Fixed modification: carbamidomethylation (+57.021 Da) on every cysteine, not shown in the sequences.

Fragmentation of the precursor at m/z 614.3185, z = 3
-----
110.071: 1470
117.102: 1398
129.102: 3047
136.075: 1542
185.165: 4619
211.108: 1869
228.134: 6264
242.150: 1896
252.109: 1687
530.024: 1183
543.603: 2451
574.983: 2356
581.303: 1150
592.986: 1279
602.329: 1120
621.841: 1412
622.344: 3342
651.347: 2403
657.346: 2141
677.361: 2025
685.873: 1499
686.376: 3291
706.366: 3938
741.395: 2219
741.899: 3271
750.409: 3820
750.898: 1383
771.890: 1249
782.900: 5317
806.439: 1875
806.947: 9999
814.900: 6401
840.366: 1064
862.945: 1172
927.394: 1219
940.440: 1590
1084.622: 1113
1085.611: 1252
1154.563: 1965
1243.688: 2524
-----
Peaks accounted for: y5 at 651.347; y10 at 1154.563; y14(2+) at 814.900; y14(3+) at 543.603; y14-CH4SO(2+) at 782.900; a2 at 185.165; parent-CH4SO(3+) at 592.986
Shortlist:
#1 VISMQKGGNM[+15.9949]KEVFTR - 0.60
Neutral mass: 1839.934 Da

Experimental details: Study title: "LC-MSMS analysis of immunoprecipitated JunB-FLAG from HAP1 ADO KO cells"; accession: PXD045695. The sample was obtained from Homo sapiens. Digested with trypsin. Instrument and fragmentation method: Orbitrap Eclipse, HCD.